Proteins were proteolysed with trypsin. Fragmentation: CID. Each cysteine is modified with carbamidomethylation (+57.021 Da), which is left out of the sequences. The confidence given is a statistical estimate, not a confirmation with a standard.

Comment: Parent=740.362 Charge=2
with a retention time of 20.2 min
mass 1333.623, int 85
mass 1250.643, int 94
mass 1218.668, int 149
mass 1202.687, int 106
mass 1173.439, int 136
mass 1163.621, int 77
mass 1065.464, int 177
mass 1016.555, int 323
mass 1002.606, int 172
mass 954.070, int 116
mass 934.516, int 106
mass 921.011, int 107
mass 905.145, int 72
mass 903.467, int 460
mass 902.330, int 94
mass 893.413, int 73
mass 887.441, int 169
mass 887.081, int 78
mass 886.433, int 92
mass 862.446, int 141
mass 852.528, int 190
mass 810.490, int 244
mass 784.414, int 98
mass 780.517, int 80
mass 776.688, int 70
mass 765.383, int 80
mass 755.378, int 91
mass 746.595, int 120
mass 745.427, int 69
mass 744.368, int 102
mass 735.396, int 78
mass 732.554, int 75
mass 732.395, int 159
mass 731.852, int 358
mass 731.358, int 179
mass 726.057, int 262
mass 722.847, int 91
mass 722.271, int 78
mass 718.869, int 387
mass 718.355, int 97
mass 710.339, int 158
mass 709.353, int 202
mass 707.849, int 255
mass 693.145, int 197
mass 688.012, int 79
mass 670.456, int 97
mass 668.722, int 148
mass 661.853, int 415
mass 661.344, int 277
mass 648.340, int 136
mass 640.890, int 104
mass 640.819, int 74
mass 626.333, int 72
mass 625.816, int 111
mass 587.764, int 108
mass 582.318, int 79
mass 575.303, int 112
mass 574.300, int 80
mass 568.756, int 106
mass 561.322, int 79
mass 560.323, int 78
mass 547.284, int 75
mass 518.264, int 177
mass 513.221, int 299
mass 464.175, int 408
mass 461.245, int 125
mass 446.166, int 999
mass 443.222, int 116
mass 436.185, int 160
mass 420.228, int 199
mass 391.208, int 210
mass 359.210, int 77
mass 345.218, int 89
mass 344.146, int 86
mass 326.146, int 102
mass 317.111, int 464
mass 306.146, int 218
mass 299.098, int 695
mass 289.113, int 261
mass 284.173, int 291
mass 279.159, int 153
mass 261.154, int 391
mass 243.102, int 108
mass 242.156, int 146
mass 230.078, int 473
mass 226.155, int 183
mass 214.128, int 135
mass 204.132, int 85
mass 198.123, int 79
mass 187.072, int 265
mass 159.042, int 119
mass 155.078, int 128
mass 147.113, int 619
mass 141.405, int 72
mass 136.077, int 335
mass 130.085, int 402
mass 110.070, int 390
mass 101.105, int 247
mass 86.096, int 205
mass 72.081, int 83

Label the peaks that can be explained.
ion	m/z
y1	147.11
y2	284.17
y4	560.32
y7	903.47
y8	1016.56
y9	1163.62
y9^2+	582.32
y10	1250.64
y11^2+	661.34
b1	159.04
b2	230.08
b3	317.11
b4	464.18
b11	1333.62
y1-NH3	130.09
y7-NH3	886.43
b3-H2O	299.10
b4-H2O	446.17
b9-H2O	1065.46
a3	289.11
a4	436.19
parent-H2O^2+	731.36
parent-NH3^2+	731.85
int(ASF)	306.15
immonium L/I	86.10
immonium H	110.07
immonium Y	136.08

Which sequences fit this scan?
{"(+43.01)-DASFIQNTYLHK": "90%"}

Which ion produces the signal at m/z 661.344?
The ion y11^2+ gives the peak at m/z 661.344; it corresponds to the last 11 residues (ASFIQNTYLHK), charge 2+.

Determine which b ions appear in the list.
b1, b2, b3, b4 and b11.

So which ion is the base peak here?
Ion: b4-H2O. m/z: 446.166. Corresponds to the first 4 residues (DASF), charge 1+ after loss of water.

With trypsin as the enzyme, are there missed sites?
No missed sites.